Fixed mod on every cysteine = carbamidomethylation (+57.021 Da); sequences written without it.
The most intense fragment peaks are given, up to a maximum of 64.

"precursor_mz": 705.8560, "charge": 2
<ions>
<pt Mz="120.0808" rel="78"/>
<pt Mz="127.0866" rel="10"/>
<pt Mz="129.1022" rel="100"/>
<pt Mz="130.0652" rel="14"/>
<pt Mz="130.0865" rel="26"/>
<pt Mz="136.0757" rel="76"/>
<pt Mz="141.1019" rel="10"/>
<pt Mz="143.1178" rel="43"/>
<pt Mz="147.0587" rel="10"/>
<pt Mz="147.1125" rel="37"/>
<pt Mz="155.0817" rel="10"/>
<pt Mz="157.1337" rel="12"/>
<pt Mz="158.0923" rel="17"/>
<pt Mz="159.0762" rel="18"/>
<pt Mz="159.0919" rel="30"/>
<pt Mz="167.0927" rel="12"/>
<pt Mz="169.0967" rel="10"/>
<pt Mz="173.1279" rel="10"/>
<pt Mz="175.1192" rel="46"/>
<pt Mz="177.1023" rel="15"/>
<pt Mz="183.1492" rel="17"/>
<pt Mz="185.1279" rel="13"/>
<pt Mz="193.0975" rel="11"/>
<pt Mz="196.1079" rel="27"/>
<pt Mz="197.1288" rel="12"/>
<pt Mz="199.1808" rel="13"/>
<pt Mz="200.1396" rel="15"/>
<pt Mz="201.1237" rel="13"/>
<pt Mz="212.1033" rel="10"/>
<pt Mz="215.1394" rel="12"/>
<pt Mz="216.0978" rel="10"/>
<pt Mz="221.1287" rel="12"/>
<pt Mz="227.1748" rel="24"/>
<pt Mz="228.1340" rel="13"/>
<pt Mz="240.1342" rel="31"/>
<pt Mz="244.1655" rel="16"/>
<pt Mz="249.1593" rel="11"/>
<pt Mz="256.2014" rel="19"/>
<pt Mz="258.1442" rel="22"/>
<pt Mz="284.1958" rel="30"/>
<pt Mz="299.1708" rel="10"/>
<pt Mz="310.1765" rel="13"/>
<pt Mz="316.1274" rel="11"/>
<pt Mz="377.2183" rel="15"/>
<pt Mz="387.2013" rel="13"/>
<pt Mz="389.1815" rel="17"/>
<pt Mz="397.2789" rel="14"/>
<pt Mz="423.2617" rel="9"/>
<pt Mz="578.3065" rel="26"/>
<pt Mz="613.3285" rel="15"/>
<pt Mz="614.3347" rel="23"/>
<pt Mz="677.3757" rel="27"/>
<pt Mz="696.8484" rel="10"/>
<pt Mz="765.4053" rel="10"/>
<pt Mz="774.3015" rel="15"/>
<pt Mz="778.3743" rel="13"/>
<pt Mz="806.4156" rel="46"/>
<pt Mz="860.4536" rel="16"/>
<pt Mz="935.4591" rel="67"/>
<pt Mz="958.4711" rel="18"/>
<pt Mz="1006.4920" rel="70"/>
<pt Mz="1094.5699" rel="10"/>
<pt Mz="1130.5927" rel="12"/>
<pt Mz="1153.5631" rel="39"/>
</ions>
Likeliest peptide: KT[Formyl]FAEEVNAAFR
Posterior probability: 0.80
Runners-up: [Formyl]-KTFAEEVNAAFR 0.05
The doubt is over which residue is modified.
Measured neutral mass: 1409.697 Da
Labelled peaks (first sequence): 120.08 [imm(F)] | 158.09 [y1-NH3] | 175.12 [y1] | 240.13 [b2-H2O] | 258.14 [b2] | 377.22 [a3] | 387.20 [b3-H2O] | 578.31 [y5] | 677.38 [y6] | 696.85 [precursor-H2O 2+] | 806.42 [y7] | 935.46 [y8] | 1006.49 [y9] | 1153.56 [y10]

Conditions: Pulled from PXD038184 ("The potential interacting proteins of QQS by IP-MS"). The sample was taken from Arabidopsis thaliana. The sample: material: anthers; time: flower stage 12-15; extract: immunoprecipitate. Digestion: trypsin. Fragmentation was carried out by HCD, with LTQ as the instrument.